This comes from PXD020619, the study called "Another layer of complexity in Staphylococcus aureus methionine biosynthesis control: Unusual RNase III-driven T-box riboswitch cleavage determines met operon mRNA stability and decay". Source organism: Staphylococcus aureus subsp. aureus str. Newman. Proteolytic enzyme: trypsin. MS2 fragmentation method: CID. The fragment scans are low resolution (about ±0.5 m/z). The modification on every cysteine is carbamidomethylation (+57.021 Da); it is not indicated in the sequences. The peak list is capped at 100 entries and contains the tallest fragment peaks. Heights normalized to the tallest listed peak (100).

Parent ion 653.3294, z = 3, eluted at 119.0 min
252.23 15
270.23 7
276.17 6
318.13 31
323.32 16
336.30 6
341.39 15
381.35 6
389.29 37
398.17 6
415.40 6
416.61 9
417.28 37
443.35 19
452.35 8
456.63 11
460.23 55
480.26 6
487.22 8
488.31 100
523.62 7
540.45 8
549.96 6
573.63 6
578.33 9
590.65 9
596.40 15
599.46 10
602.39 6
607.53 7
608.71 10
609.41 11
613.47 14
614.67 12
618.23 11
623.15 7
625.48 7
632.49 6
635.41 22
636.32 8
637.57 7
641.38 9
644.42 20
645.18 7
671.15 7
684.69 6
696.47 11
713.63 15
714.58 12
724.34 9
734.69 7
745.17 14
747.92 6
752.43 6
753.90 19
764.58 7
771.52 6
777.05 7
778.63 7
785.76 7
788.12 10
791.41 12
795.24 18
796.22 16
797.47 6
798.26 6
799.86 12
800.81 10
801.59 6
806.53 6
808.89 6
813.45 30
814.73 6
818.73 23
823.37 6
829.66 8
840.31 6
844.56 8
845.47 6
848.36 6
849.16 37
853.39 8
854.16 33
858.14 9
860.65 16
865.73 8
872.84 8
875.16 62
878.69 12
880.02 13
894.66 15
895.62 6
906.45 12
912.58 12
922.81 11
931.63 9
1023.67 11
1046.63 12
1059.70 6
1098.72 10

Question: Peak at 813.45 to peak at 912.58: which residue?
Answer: The gap comes to 99.13. The residue that fits is valine (V), residue mass 99.07.

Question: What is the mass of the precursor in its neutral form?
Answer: (m/z − 1.00728) × 3 = 1956.966 Da.

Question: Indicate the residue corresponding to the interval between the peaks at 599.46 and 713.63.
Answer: The separation is 114.17, consistent with asparagine (N) at residue mass 114.04.

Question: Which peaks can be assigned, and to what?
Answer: 252.23 -> y_2; 323.32 -> y_3; 443.35 -> b_4; 452.35 -> y_4; 549.96 -> b_11^2; 573.63 -> y_10^2; 596.40 -> b_6-NH3; 599.46 -> y_5; 613.47 -> b_6; 623.15 -> y_11^2; 696.47 -> b_7-H2O or y_6-NH3; 713.63 -> y_6; 745.17 -> b_14-H2O^2; 753.90 -> b_14^2; 813.45 -> b_8; 818.73 -> b_15^2; 854.16 -> b_16^2; 860.65 -> y_7; 880.02 -> y_16^2; 912.58 -> b_9; 931.63 -> y_8; 1046.63 -> y_9; 1098.72 -> b_11

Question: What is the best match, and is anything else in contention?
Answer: AQENGLTVVDAFNFEAPK[Label:13C(6)15N(2)]
P(correct): 0.99

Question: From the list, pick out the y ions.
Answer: y2, y3, y4, y5, y6, y7, y8, y9, y10, y11 and y16.